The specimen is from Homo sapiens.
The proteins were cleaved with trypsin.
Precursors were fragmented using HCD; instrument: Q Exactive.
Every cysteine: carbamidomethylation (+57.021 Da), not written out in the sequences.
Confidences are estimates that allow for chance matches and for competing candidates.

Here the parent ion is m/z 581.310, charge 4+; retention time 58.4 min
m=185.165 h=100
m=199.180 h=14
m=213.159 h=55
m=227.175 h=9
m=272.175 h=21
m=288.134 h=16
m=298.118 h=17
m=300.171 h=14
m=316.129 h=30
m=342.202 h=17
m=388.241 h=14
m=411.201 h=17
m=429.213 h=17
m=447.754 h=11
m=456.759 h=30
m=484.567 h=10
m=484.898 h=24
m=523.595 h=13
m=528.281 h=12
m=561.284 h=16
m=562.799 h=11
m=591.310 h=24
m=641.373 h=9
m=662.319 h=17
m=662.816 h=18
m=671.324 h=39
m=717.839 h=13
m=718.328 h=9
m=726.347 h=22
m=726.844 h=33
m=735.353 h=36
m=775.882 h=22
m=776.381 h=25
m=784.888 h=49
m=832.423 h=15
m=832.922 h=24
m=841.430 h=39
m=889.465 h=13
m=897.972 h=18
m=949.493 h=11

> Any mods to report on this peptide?
Modifications to report: none.

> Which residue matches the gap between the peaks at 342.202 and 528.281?
Spacing 186.079 -> tryptophan (W), residue mass 186.079.

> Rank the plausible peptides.
#1 LVEWIIVQCGPDVGRPDRGR (99%)

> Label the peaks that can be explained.
m/z 388.241: y3
m/z 456.759: y8++
m/z 562.799: y10++
m/z 591.310: y11++
m/z 671.324: y12++
m/z 735.353: y13++
m/z 784.888: y14++
m/z 523.595: y14+++
m/z 841.430: y15++
m/z 561.284: y15+++
m/z 897.972: y16++
m/z 213.159: b2
m/z 342.202: b3
m/z 528.281: b4
m/z 447.754: y8-H2O++
m/z 662.319: y12-H2O++
m/z 662.816: y12-NH3++
m/z 726.347: y13-H2O++
m/z 726.844: y13-NH3++
m/z 775.882: y14-H2O++
m/z 776.381: y14-NH3++
m/z 832.423: y15-H2O++
m/z 832.922: y15-NH3++
m/z 889.465: y16-NH3++
m/z 185.165: a2
m/z 199.180: internal-II-CO
m/z 227.175: internal-II
m/z 272.175: internal-WI-CO
m/z 288.134: internal-EW-CO
m/z 298.118: internal-EW-H2O
m/z 300.171: internal-WI
m/z 316.129: internal-EW
m/z 411.201: internal-EWI-H2O
m/z 429.213: internal-EWI

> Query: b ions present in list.
b2, b3 and b4.

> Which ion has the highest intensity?
Identity of m/z 185.165: a2 - the first 2 residues (LV), charge 1+, minus CO.

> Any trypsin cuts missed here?
missed=1; after R18.

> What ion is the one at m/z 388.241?
You are looking at y3 at m/z 388.241, which corresponds to the last 3 residues (RGR), charge 1+.